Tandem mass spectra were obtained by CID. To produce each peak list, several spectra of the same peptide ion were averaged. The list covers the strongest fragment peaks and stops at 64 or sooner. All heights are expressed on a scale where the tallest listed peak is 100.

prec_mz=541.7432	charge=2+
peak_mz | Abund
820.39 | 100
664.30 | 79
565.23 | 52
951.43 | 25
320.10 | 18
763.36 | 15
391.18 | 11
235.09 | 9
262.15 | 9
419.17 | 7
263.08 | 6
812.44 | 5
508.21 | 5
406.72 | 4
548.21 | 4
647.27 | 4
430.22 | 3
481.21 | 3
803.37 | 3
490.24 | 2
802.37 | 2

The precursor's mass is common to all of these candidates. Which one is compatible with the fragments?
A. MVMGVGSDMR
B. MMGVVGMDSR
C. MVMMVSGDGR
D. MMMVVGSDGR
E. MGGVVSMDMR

The answer is B. Series b and y, matched ions: 5 for A, 10 for B, 1 for C, 3 for D and 1 for E.

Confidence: 0.99
Fragment ions: 262.15 = y2; 508.21 = y4; 565.23 = y5; 664.30 = y6; 763.36 = y7; 820.39 = y8; 951.43 = y9; 263.08 = b2; 320.10 = b3; 419.17 = b4; 548.21 = y5-NH3; 647.27 = y6-NH3; 802.37 = y8-H2O; 803.37 = y8-NH3; 235.09 = a2; 391.18 = a4